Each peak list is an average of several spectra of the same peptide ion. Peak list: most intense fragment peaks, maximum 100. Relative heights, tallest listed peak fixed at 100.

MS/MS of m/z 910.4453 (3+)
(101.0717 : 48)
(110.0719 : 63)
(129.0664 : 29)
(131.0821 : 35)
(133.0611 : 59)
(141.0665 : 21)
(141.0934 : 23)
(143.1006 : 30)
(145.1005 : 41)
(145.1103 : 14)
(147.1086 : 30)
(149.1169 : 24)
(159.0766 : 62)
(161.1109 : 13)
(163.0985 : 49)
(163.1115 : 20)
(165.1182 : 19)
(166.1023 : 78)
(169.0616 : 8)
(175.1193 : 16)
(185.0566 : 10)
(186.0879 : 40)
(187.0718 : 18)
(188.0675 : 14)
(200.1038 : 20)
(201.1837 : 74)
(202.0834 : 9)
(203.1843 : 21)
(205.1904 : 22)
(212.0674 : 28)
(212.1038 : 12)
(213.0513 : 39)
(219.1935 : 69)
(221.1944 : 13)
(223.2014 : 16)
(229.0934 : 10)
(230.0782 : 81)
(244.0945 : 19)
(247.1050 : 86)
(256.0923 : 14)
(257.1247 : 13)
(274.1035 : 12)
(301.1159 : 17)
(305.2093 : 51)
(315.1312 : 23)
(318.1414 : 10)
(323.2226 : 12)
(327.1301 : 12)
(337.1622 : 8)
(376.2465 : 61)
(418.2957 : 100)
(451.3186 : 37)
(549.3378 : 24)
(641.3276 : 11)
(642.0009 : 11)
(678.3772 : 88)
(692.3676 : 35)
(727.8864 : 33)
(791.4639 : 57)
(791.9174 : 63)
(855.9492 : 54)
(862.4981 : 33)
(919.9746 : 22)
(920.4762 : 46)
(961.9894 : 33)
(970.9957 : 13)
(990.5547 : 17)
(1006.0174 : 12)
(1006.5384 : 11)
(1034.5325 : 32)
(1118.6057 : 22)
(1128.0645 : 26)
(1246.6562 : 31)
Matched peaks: b1 at 418.2957, b3 at 678.3772, y2 at 247.1050, y2-NH3 at 230.0782, b11^2 at 791.9174, imm. H at 110.0719, AS internal at 159.0766, y1 at 133.0611, b4 at 791.4639, b12^2 at 855.9492, tag ion at 305.2093, imm. Q at 101.0717, b13^2 isotope at 920.4762, AN internal at 186.0879, b9^2 at 692.3676, AS-CO internal at 131.0821, b14-NH3^2 at 961.9894, b5 at 862.4981, b10^2 at 727.8864, b16^2 at 1034.5325, b8 at 1246.6562, AG internal at 129.0664, b2 at 549.3378, AGAD internal at 315.1312, b13^2 at 919.9746, b7 at 1118.6057, AS-H2O internal at 141.0665, AQ internal at 200.1038, GAD internal at 244.0945, AD internal at 187.0718, b6 at 990.5547, y3-NH3 at 301.1159, DAS-H2O internal at 256.0923, QQ internal at 257.1247, DAS internal at 274.1035, b15^2 at 1006.0174, y3 at 318.1414, y2-H2O at 229.0934, QHA internal at 337.1622
Matches:
#1 [iTRAQ8plex]-LMEIAQQQHAQQQTAGADASANN (0.99)
Modified residues: an iTRAQ 8-plex tag on the N-terminus | Molecular formula: C104[13C]7H181N36[15N]O41S | Monoisotopic mass: 2728.3142 Da | Explained intensity: 62% | Bond coverage: 18 of 22 | Protein's organism: Escherichia coli | Residues the ladder does not order: T14-A15, A17-S20

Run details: The biological source of the sample is Escherichia coli. Fragmentation | HCD.